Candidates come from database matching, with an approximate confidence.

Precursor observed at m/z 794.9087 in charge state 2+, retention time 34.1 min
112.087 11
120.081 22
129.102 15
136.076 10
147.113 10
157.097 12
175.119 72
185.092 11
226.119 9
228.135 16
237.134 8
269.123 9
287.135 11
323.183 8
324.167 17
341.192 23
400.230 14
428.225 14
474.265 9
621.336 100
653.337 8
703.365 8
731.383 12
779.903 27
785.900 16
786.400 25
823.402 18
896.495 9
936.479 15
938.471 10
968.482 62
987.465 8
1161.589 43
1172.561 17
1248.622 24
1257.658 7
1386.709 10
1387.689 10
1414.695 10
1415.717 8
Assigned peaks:
- y1, 175.119
- y4, 474.265
- y5, 621.336
- y7, 823.402
- y8, 936.479
- y10, 1161.589
- y11, 1248.622
- b2, 185.092
- b3, 341.192
- b4, 428.225
- b6, 653.337
- b9, 968.482
- b11, 1172.561
- b13, 1414.695
- y2-NH3, 287.135
- y12-H2O, 1386.709
- y12-NH3, 1387.689
- b3-H2O, 323.183
- b3-NH3, 324.167
- a2, 157.097
- a4, 400.230
- precursor-H2O 2+, 785.900
- precursor-NH3 2+, 786.400
- int(PQ), 226.119
- immonium R-NH3, 112.087
- immonium F, 120.081
Call: SPRSPQLSDFGLER
How sure: 99%
Other candidates: none close
Modifications: none
Theoretical neutral mass: 1587.8005 Da
Precursor mass error: +1.5 ppm
Matched intensity: 79%
Bond coverage: 9 of 13
Residues the ladder does not order: S1-P2, P5-Q6, S8-D9, L12-E13

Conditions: Experimental condition: run type: standard. Peptides were fragmented with HCD. The sample consists of synthetic peptides.